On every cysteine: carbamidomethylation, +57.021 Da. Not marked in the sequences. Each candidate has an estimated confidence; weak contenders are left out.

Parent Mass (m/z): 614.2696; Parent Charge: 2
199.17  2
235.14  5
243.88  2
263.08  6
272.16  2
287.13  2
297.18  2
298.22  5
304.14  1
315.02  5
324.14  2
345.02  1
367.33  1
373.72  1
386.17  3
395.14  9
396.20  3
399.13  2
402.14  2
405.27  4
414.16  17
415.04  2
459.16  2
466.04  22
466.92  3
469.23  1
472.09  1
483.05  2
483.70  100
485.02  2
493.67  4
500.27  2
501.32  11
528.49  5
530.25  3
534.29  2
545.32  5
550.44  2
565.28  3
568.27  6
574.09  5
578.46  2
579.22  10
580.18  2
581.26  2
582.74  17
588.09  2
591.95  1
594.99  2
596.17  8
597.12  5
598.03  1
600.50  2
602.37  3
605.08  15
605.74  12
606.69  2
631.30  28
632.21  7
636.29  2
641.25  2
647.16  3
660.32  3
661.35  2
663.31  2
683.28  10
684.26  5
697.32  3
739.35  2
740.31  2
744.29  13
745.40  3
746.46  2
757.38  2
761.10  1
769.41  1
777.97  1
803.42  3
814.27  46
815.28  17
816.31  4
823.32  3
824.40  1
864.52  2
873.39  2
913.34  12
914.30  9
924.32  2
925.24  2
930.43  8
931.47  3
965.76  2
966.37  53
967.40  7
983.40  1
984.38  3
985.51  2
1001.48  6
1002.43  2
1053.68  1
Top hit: GDAAVMDYTER
Confidence in the match: 99%
Mods: none
Formula: C50H78N14O20S
Calculated mass: 1226.5238 Da
Precursor error: +0.7 ppm
Cleavages seen: 6 of 10
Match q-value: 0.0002
Species: Ceratopteris richardii
Assigned peaks:
y8-H2O^2: 483.70
y8-H2O: 966.37
y6: 814.27
b5: 414.16
y6 13C: 815.28
parent-H2O^2: 605.08
y7: 913.34
y5: 683.28
y7 13C: 914.30
y4: 568.27
b6: 545.32
b4: 315.02
y5 13C: 684.26
y3: 405.27
a5: 386.17
b8: 823.32
b7: 660.32
y8: 984.38
b4-H2O: 297.18
b5 13C: 415.04
y8 13C: 985.51
b7 13C: 661.35
b8 13C: 824.40

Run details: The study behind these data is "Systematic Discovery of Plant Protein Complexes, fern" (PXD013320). The sample analysed here came from Ceratopteris richardii. Experimental condition: run type: fraction series; material: frond extract; extract: native extract, size exclusion chromatography. Protein cleavage by trypsin. Instrument of acquisition: Orbitrap Fusion. Fragment tolerance: 0.5 m/z.